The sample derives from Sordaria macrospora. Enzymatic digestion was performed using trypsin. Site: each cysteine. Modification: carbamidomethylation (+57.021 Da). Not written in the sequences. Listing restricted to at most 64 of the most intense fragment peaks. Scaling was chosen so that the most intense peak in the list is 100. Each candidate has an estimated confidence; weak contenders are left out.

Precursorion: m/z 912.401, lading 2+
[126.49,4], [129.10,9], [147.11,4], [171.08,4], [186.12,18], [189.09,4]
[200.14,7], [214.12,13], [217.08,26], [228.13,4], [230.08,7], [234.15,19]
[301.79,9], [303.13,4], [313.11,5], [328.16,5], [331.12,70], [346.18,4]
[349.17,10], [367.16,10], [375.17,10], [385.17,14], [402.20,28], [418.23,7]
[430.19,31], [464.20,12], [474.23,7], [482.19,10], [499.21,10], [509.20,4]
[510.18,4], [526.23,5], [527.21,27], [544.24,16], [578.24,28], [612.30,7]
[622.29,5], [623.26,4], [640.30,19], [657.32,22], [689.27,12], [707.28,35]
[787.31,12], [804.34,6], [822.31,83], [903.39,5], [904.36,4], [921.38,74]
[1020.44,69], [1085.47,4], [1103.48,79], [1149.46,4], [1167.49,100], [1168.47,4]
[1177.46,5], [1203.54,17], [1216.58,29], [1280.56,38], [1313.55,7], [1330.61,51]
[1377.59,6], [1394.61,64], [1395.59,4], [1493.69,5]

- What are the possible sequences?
  - TDNVNIM(+15.99)VVDENDDSK | 0.99

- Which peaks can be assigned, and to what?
  147.11: y(1)
234.15: y(2)
349.17: y(3)
464.20: y(4)
578.24: y(5)
707.28: y(6)
822.31: y(7)
921.38: y(8)
1020.44: y(9)
1167.49: y(10)
1280.56: y(11)
1394.61: y(12)
1493.69: y(13)
217.08: b(2)
331.12: b(3)
430.19: b(4)
544.24: b(5)
657.32: b(6)
129.10: y(1)-18
689.27: y(6)-18
904.36: y(8)-17
1103.48: y(10)-64
1149.46: y(10)-18
1330.61: y(12)-64
1377.59: y(12)-17
313.11: b(3)-18
526.23: b(5)-18
527.21: b(5)-17
640.30: b(6)-17
189.09: a(2)
303.13: a(3)
402.20: a(4)
903.39: precursor-18^2
186.12: internal NV-28
200.14: internal NI-28
214.12: internal NV
228.13: internal NI
230.08: internal DN
328.16: internal NVN
346.18: internal M(+15.99)VV
375.17: internal NIM(+15.99)
474.23: internal VNIM(+15.99)

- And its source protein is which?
  Adenylyl cyclase-associated protein (SMACR_01847, A0A8S9A8E0), residues 480 to 495.

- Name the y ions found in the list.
  y1, y2, y3, y4, y5, y6, y7, y8, y9, y10, y11, y12 and y13.

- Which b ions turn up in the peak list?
  b2, b3, b4, b5 and b6.

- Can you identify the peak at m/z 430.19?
  The peak at m/z 430.19 belongs to b(4), i.e. the first 4 residues (TDNV), charge 1+.